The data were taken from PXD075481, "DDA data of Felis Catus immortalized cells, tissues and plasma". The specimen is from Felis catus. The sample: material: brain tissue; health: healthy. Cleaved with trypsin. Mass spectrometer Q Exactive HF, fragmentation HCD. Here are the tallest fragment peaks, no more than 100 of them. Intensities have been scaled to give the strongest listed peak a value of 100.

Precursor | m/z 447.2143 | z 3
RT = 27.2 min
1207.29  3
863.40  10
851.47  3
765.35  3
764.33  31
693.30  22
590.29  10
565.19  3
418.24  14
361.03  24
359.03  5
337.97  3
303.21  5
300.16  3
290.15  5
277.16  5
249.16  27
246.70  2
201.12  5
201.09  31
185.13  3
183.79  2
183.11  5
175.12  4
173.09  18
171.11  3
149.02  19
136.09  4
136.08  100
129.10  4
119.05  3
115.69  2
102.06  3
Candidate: YLAEVACGDDRK
Probability: 0.99
Elemental formula: C56H90N16O20S; Explained intensity: 75%; Precursor neutral mass: 1338.621 Da; Order taken from the database: Y1-L2, A3-E4, G8-D9, R11-K12
Peaks accounted for: 136.08: imm(Y); 764.33: y7; 201.09: AE internal; 249.16: a2; 693.30: y6; 173.09: AE-CO internal; 418.24: y3; 590.29: y5; 863.40: y8; 277.16: b2; 303.21: y2; 129.10: y1-H2O; 300.16: AEV internal; 171.11: VA internal; 185.13: LA internal; 102.06: imm(E)